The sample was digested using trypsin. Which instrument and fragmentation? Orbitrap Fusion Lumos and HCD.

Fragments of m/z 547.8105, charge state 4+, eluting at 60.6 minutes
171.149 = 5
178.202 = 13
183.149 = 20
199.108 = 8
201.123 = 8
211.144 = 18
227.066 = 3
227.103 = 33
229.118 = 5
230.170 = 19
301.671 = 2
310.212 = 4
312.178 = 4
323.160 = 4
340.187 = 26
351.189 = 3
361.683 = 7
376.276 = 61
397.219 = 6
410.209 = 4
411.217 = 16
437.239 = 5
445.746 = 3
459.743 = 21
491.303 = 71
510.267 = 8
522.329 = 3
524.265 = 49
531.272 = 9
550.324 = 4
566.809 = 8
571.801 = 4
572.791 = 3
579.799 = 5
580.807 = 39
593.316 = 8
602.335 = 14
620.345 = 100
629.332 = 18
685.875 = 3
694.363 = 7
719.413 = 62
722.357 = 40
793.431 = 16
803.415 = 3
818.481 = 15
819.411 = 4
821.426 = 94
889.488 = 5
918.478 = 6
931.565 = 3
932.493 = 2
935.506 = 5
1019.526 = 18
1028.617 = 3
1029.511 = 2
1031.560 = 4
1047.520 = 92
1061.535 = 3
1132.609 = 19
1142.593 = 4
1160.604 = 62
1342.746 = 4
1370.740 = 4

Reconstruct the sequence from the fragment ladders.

Since the precursor at m/z 547.8105 has charge 4+, its neutral mass is 2187.213 Da.

y ions: C-terminus first, starting mass water plus a proton (19.018):
y1 376.276: +357.258 = K(+229.16)
y2 491.303: +115.027 = D
y3 620.345: +129.042 = E
y4 719.413: +99.068 = V
y5 818.481: +99.068 = V
y6 931.565: +113.084 = L/I
y7 1028.617: +97.052 = P
Whole peptide (MH+) minus the last y ion: 1159.60 = an unread stretch

b ions: N-terminus first, starting mass one proton (1.007):
b ion 351.189: +350.182 = an unread stretch
b ion 593.316: +242.127 = maybe E + L/I; order not shown
b ion 722.357: +129.041 = E
b ion 821.426: +99.069 = V
b ion 918.478: +97.052 = P
b ion 1047.520: +129.042 = E
b ion 1160.604: +113.084 = L/I
b ion 1370.740: +210.136 = maybe L/I + P; order not shown

Reading, N- to C-terminus: (350.182 Da)(242.127 Da)EVPELPLVVEDK(+229.16) (unresolved stretches are given as masses). Each L may be isoleucine.

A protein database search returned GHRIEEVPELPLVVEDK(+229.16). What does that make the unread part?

- GHR: calculated 350.181, observed 350.182
- IE: calculated 242.127, observed 242.127
Whole peptide: calculated 2187.210 Da, measured 2187.213.

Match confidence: almost certain
Annotated peaks: 376.276 y(1)+, 491.303 y(2)+, 620.345 y(3)+, 719.413 y(4)+, 818.481 y(5)+, 931.565 y(6)+, 1028.617 y(7)+, 351.189 b(3)+, 593.316 b(5)+, 722.357 b(6)+, 361.683 b(6)++, 821.426 b(7)+, 411.217 b(7)++, 918.478 b(8)+, 459.743 b(8)++, 1047.520 b(9)+, 524.265 b(9)++, 1160.604 b(10)+, 580.807 b(10)++, 629.332 b(11)++, 1370.740 b(12)+, 685.875 b(12)++, 602.335 y(3)-H2O+, 301.671 y(3)-H2O++, 803.415 b(7)-H2O+, 1029.511 b(9)-H2O+, 1142.593 b(10)-H2O+, 571.801 b(10)-H2O++, 694.363 a(6)+, 793.431 a(7)+, 1019.526 a(9)+, 1132.609 a(10)+, 1342.746 a(12)+, 183.149 LP-CO internal, 199.108 PE-CO internal, 201.123 EV-CO internal, 211.144 LP internal, 227.103 PE internal, 229.118 EV internal, 310.212 PLV internal, 340.187 PEL internal, 437.239 PELP internal, 550.324 PELPL internal, 230.170 tag ion